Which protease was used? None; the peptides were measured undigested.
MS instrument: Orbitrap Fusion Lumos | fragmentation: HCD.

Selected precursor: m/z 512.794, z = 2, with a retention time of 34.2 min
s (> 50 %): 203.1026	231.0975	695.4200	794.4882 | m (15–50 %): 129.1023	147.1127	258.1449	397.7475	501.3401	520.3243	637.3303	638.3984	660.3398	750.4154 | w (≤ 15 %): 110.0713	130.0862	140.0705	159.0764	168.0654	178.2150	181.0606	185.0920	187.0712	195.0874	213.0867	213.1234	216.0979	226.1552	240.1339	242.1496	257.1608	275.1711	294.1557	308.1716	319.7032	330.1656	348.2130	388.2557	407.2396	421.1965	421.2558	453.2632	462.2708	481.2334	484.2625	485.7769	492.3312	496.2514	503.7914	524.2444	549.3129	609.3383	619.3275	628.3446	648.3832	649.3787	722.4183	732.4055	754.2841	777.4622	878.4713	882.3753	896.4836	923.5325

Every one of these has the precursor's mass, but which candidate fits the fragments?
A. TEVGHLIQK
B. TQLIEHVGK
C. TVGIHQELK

A, which is TEVGHLIQK.

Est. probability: 99%
Ion assignments: immonium H 110.0713, y1-H2O 129.1023, y1-NH3 130.0862, y1 147.1127, internal GH 195.0874, a2 203.1026, b2-H2O 213.0867, b2 231.0975, internal IQ 242.1496, y2-H2O 257.1608, y2-NH3 258.1449, y2 275.1711, internal VGH 294.1557, internal GHL 308.1716, y5²⁺ 319.7032, b3 330.1656, y6²⁺ 348.2130, y3 388.2557, y7²⁺ 397.7475, internal VGHL 407.2396, internal GHLI 421.2558, y8-H2O²⁺ 453.2632, y8²⁺ 462.2708, a5 496.2514, y4 501.3401, precursor-H2O²⁺ 503.7914, b5 524.2444, a6 609.3383, b6 637.3303, y5 638.3984, y6 695.4200, a7 722.4183, b7-H2O 732.4055, b7 750.4154, y7-NH3 777.4622, y7 794.4882, b8 878.4713, y8 923.5325